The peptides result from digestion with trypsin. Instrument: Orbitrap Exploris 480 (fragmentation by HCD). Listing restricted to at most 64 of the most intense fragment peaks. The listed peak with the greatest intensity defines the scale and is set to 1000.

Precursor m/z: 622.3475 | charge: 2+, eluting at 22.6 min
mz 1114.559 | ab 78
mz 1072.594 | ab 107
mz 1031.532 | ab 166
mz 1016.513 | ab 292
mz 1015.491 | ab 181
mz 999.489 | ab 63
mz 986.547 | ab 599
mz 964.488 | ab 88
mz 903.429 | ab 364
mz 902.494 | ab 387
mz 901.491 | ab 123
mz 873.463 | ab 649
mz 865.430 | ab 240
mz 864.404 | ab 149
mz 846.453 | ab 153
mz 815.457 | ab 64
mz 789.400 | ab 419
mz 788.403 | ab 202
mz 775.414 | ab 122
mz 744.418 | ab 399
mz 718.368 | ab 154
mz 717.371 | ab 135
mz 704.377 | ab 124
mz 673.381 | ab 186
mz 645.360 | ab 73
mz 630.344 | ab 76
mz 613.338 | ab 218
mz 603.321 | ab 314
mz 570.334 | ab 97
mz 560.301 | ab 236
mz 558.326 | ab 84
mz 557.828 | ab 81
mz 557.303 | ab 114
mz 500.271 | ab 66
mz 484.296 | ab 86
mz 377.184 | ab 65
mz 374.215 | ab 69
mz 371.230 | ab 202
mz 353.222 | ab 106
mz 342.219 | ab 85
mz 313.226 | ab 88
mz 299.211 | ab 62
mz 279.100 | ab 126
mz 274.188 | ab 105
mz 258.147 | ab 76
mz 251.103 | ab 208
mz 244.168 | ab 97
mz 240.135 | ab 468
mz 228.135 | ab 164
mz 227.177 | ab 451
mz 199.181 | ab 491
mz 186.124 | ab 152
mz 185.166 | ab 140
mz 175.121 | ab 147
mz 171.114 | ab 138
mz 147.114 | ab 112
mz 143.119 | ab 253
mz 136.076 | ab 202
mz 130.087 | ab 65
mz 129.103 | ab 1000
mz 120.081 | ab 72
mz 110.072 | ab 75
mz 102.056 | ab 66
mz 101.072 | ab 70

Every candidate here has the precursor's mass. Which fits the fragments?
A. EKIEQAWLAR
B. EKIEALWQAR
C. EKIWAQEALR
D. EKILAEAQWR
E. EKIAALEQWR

The peptide is EKIEALWQAR (B). Matching the b and y ions to the spectrum gives 8 for A, 11 for B, 7 for C, 7 for D and 6 for E.

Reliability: very strong
What each peak is:
mz,ion
101.07,imm(Q)
102.06,a1
175.12,y1
240.14,b2-H2O
258.15,b2
353.22,b3-H2O
371.23,b3
374.22,y3
500.27,b4
557.83,y9^2
558.33,y9^2 M+1
560.30,y4
613.34,parent-H2O^2
673.38,y5
744.42,y6
873.46,y7
986.55,y8
Probable co-eluting peptide: GIGILASNGGNIR (2+), giving b2 171.11, b3 228.14, y7 717.37, y8 788.40, y9 901.49